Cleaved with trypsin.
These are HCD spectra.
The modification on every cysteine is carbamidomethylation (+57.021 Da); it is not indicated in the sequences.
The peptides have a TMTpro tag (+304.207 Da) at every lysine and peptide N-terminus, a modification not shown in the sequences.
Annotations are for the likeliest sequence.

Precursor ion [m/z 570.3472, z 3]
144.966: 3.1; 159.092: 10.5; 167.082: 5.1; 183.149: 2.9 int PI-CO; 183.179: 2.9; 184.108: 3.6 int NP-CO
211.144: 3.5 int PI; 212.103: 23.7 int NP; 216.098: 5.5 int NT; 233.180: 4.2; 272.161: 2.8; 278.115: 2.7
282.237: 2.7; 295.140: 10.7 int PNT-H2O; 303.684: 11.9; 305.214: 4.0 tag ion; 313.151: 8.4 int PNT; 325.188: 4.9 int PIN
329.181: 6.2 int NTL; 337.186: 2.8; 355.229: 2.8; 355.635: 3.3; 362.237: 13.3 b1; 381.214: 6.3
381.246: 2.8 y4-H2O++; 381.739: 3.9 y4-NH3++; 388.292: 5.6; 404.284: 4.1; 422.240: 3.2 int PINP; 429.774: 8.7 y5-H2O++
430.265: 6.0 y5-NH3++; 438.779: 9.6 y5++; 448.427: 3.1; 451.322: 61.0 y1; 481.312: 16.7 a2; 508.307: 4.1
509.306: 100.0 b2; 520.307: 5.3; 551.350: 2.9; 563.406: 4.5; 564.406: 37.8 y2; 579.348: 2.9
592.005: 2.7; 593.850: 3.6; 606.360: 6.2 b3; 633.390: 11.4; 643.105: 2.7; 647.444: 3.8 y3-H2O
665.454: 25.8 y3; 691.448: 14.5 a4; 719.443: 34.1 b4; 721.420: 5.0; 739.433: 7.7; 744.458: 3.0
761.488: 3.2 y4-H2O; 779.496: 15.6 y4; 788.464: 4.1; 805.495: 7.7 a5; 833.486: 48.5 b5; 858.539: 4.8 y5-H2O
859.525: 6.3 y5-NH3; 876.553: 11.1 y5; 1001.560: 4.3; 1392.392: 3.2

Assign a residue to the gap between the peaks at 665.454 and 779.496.
They sit 114.042 apart, and that matches asparagine (N) (residue mass 114.043).

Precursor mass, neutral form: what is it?
Evaluating 3 × (m/z − 1.00728) gives 1708.020 Da.

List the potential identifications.
GFPINPNTLK, 99%